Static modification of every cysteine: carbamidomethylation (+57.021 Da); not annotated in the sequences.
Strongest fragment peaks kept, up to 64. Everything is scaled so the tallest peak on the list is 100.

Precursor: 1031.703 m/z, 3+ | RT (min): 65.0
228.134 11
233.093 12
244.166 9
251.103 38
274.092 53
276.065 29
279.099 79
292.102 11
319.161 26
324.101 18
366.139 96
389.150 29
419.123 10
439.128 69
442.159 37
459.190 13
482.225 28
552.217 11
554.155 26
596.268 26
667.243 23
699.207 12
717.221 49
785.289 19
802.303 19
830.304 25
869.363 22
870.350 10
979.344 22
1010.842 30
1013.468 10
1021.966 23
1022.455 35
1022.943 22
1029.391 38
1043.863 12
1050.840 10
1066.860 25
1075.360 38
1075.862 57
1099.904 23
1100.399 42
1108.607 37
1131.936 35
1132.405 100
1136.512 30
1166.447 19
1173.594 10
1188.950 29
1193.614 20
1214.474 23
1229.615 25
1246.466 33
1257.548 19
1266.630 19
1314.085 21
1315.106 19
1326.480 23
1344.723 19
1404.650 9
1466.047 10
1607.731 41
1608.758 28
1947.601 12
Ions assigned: none
Potential peptides: unidentified
Precursor neutral mass: 3092.087 Da

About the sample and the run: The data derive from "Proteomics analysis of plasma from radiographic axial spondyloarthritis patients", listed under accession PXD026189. The specimen is from Homo sapiens. Recorded for this sample: material: depleted plasma; treatment: adalimumab; clinical group: axial spondyloarthritis, non-responder. Digestion of the proteins employed trypsin. MS used: Q Exactive HF.